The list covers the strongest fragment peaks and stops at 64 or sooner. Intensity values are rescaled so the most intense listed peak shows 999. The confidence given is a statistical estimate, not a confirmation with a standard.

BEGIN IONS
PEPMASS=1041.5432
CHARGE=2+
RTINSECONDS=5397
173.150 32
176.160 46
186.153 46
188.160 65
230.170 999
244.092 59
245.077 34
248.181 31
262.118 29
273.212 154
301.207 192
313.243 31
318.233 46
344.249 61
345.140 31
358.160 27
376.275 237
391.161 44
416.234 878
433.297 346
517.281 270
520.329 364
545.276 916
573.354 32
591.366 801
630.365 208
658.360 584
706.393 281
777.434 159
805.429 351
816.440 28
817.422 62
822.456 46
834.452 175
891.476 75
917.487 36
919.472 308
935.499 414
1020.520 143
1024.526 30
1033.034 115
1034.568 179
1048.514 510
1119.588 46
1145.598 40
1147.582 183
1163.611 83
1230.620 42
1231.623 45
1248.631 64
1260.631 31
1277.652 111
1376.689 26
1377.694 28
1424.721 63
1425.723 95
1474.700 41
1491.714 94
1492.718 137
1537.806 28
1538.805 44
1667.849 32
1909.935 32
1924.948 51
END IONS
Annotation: y1 +K(tmt) 376.275, y2 +G 433.297, y3 +S 520.329, y4 +A 591.366, y5 +D 706.393, y6 +Q 834.452, y7 +T 935.499, y8 +V 1034.568, y9 +E 1163.611, y10 +N 1277.652, y11 +F 1424.721, y12 +L 1537.806, b1 +(tmt)-A 301.207, b2 +D 416.234, b3 +E 545.276, b4 +L 658.360, b5 +F 805.429, b6 +N 919.472, b7 +E 1048.514, b8 +V 1147.582, b9 +T 1248.631, b10 +Q 1376.689, b11 +D 1491.714, y4-H2O 573.354, y6-H2O 816.440, y6-NH3 817.422, y7-H2O 917.487, y9-H2O 1145.598, y10-NH3 1260.631, b9-H2O 1230.620, b11-NH3 1474.700, a1 273.212, a3 517.281, a4 630.365, a5 777.434, a6 891.476, a7 1020.520, a8 1119.588, prec-NH3++ 1033.034, internal-NE 244.092, internal-DE 245.077, internal-FN 262.118, internal-TQD 345.140, internal-DEL 358.160, internal-FNE 391.161, intact tag 230.170, b9-H2O M+1 1231.623, b10 M+1 1377.694, y11 M+1 1425.723, b11 M+1 1492.718, y12 M+1 1538.805
Candidate: (tmt)-ADELFNEVTQDASGK(tmt)
Confidence: 99%
Matched intensity: 95%
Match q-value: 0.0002
Protein: Ryanodine receptor (RyR, Q24498)
Position in protein: 1596-1610
Organism: Drosophila melanogaster
Measured neutral mass: 2081.072 Da
Order taken from the database: none

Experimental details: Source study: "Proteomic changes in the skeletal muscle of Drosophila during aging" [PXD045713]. Organism of origin: Drosophila melanogaster. Sample conditions: run type: fraction series; strain: w1118; material: thorax (skeletal muscle), male; mixed conditions: age 1 week and 8 weeks; fraction: 9. Proteins were cut into peptides with trypsin. MS/MS on Orbitrap Fusion, fragmentation by HCD.